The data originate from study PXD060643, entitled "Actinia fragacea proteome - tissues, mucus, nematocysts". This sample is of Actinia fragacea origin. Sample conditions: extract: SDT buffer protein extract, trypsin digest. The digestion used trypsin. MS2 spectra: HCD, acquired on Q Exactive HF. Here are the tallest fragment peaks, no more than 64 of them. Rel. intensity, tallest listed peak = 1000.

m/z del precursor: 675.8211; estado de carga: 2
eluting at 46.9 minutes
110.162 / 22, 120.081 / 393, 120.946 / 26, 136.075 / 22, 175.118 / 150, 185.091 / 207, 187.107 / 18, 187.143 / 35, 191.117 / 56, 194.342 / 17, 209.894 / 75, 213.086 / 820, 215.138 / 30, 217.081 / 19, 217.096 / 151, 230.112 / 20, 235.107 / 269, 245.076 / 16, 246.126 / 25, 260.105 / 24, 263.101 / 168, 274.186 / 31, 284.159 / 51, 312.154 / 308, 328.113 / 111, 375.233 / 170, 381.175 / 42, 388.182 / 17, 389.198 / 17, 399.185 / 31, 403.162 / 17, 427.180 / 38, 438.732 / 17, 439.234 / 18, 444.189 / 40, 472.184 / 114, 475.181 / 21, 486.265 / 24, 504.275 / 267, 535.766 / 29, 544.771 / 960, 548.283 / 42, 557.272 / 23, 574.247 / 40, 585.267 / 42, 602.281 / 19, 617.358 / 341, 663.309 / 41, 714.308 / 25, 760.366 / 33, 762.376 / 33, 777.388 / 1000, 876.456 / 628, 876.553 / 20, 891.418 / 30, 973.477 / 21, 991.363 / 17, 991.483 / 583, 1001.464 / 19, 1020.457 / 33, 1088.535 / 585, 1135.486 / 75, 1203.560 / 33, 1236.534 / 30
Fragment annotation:
m/z 120.081: Imm-F
m/z 175.118: y1
m/z 185.091: internal DP-CO
m/z 213.086: internal DP
m/z 235.107: a2
m/z 260.105: internal VC[Carbamidomethyl]
m/z 263.101: b2
m/z 274.186: y2
m/z 312.154: internal PDV
m/z 328.113: internal DPD
m/z 375.233: y3
m/z 389.198: y6++
m/z 403.162: internal C[Carbamidomethyl]IE
m/z 427.180: internal DPDV
m/z 438.732: y7++
m/z 439.234: y7++ isotope
m/z 472.184: internal PDVC[Carbamidomethyl]
m/z 475.181: b4
m/z 486.265: y4-H2O
m/z 504.275: y4
m/z 535.766: y9-H2O++
m/z 544.771: y9++
m/z 574.247: b5
m/z 585.267: internal PDVC[Carbamidomethyl]I
m/z 602.281: y10++
m/z 617.358: y5
m/z 714.308: internal PDVC[Carbamidomethyl]IE
m/z 760.366: y6-NH3
m/z 777.388: y6
m/z 876.456: y7
m/z 973.477: y8-H2O
m/z 991.483: y8
m/z 1088.535: y9
m/z 1203.560: y10
Proposed peptide: FDPDVC[Carbamidomethyl]IETVR
Match confidence: 99%
Close rivals: none found
Chemical formula: C58H91N15O20S
Calculated mass: 1349.6286 Da
Precursor error: -0.7 ppm
Bond coverage: 10 of 10
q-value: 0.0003
Protein: Betaine--homocysteine S-methyltransferase 1-like isoform X1 (LOC116297504, A0A6P8I1E8)
Residues: 212-222
Measured neutral mass: 1349.628 Da
Termini: one end was not made by the enzyme